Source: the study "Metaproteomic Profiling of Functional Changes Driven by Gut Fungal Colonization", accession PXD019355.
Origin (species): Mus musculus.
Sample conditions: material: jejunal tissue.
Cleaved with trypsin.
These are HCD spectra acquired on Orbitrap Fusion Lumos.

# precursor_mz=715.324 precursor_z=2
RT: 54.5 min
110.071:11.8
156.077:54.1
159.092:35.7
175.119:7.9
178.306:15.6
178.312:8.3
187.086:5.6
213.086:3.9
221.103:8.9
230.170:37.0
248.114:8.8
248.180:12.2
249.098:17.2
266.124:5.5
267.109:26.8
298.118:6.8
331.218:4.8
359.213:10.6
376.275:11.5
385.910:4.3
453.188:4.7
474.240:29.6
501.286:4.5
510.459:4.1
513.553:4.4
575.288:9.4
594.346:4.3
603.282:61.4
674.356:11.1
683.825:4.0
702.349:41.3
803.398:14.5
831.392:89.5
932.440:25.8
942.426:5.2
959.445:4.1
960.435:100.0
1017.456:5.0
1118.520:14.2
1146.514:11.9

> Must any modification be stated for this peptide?
Yes, it carries a TMT 6/10/11-plex tag on the N-terminus.

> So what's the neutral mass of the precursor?
1428.633 Da, which is the difference m/z − 1.00728 multiplied by 2.

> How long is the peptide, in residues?
It contains 9 residues.

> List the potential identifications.
(tmt)-EDEVEEWQH, 0.99

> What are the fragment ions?
960.435: b6 | 831.392: b5 | 603.282: b3 | 156.077: y1 | 702.349: b4 | 230.170: whole tag | 159.092: immonium W | 474.240: b2 | 267.109: y2-NH3 | 932.440: a6 | 803.398: a5 | 1118.520: a7 | 1146.514: b7 | 110.071: immonium H | 674.356: a4 | 359.213: b1 | 575.288: a3 | 266.124: y2-H2O | 942.426: b6-H2O | 331.218: a1 | 453.188: y3-NH3